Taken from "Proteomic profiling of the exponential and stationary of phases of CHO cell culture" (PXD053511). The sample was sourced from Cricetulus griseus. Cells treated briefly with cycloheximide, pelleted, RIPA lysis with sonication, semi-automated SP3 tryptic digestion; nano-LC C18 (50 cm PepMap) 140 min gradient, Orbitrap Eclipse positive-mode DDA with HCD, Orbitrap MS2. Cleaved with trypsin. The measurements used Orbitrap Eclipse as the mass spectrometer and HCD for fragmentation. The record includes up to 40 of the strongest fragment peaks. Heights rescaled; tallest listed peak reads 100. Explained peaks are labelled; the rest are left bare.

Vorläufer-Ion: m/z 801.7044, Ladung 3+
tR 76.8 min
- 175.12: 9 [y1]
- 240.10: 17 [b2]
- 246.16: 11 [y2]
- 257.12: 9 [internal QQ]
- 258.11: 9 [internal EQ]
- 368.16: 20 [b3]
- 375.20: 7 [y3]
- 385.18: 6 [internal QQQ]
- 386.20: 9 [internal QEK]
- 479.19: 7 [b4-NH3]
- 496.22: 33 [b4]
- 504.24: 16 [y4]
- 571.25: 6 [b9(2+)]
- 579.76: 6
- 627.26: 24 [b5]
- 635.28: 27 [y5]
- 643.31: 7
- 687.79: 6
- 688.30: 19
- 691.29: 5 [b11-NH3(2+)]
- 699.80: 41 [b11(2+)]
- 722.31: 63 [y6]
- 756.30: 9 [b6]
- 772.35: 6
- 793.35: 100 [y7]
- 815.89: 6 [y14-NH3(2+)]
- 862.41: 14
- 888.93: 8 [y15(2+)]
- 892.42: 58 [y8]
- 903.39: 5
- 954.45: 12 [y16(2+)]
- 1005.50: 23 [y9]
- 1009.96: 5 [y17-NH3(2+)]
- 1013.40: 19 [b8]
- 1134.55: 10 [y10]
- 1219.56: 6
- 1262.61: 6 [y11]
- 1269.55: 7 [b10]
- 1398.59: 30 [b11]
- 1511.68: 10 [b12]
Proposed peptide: [Gln->pyro-Glu]-QQQQMEQEKQELVASMEEAR
ID confidence: 0.99
Modified residues: cyclisation to pyroglutamate on the N-terminus
Monoisotopic mass: 2402.0842 Da
Mass error: +3.0 ppm
Matched intensity: 90%
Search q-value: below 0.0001
Order not fixed by the main ion series: Q1-Q2, Q7-E8